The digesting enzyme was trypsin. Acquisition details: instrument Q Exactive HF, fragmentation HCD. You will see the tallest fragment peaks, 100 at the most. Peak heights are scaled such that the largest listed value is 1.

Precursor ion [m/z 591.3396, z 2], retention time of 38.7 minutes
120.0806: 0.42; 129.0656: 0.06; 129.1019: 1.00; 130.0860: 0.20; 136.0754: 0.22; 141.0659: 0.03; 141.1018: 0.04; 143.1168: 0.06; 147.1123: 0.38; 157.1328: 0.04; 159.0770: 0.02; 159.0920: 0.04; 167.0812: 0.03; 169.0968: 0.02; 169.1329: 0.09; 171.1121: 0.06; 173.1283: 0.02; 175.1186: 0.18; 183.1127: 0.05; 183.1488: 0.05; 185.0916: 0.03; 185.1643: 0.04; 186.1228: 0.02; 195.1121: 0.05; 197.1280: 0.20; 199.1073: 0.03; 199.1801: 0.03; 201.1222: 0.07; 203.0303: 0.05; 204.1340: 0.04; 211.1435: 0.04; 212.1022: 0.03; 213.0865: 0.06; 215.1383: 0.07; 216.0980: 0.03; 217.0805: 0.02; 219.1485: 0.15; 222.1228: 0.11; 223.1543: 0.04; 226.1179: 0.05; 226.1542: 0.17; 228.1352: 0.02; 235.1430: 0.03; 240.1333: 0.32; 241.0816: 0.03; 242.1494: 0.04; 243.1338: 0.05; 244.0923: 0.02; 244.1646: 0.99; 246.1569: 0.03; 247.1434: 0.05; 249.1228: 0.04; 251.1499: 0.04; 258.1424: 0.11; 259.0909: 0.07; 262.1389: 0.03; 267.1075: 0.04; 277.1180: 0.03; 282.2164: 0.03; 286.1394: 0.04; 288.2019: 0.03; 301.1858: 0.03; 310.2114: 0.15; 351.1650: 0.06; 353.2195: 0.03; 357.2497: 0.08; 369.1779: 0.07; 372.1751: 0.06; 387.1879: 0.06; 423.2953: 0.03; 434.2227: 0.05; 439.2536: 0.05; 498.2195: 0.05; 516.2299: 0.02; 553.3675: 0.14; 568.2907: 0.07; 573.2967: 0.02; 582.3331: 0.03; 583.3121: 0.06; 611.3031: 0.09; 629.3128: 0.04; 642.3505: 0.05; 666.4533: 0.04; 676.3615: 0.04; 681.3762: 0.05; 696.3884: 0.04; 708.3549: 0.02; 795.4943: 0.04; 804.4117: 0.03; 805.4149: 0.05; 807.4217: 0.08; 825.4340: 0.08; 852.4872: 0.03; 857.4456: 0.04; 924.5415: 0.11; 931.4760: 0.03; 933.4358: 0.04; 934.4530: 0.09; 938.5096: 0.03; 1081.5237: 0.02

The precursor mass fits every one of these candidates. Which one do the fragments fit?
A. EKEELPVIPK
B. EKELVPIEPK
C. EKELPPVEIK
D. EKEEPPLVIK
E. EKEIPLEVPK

Answer: A
b and y ions matched to peaks: 13 for A, 8 for B, 5 for C, 7 for D and 7 for E.

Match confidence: confident, 99%
Marked peaks: 129.1019 -> y1-18 | 244.1646 -> y2 | 147.1123 -> y1 | 240.1333 -> b2-18 | 130.0860 -> y1-17 | 226.1542 -> y2-18 | 310.2114 -> int LPV | 553.3675 -> y5 | 924.5415 -> y8 | 258.1424 -> b2 | 611.3031 -> b5-18 | 357.2497 -> y3 | 807.4217 -> b7-18 | 825.4340 -> b7 | 369.1779 -> b3-18 | 372.1751 -> int EEL | 387.1879 -> b3 | 439.2536 -> int ELPV | 498.2195 -> b4-18 | 666.4533 -> y6 | 795.4943 -> y7 | 629.3128 -> b5 | 423.2953 -> int LPVI | 938.5096 -> b8 | 582.3331 -> prec-18^2 | 708.3549 -> b6-18 | 516.2299 -> b4